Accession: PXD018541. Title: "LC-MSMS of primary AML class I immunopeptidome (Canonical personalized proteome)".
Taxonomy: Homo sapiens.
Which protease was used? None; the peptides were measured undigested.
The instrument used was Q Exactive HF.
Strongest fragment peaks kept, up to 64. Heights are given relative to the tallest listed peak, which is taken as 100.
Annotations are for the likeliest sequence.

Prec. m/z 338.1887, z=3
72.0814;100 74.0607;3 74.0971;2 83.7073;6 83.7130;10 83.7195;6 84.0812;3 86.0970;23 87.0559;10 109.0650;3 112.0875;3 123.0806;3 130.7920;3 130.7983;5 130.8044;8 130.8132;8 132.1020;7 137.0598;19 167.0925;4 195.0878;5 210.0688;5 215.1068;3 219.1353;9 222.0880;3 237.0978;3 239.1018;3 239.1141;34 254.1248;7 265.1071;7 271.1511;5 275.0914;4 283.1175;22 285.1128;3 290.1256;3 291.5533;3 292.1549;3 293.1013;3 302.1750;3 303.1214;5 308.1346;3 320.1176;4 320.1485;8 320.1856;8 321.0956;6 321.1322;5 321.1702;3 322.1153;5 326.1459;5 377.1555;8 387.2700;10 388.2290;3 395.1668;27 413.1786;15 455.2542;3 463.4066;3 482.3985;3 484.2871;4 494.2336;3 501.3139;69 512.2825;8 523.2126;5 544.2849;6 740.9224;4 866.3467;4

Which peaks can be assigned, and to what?
y1 +L 132.10
y3 +RV 387.27
y4 +N 501.31
b2 +TH 239.11
b3 +S 326.15
b4 +S 413.18
y4-NH3 484.29
b3-H2O 308.13
b4-H2O 395.17
b5-H2O 494.23
a1 74.06
NR internal 271.15
immonium V 72.08
immonium L/I 86.10
immonium N 87.06
immonium R-NH3 112.09

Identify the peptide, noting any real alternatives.
THSSVNRVL (confidence 99%)

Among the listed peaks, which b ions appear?
b2, b3 and b4.

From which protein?
Activating molecule in BECN1-regulated autophagy protein 1 (AMBRA1, Q9C0C7), residues 831 to 839.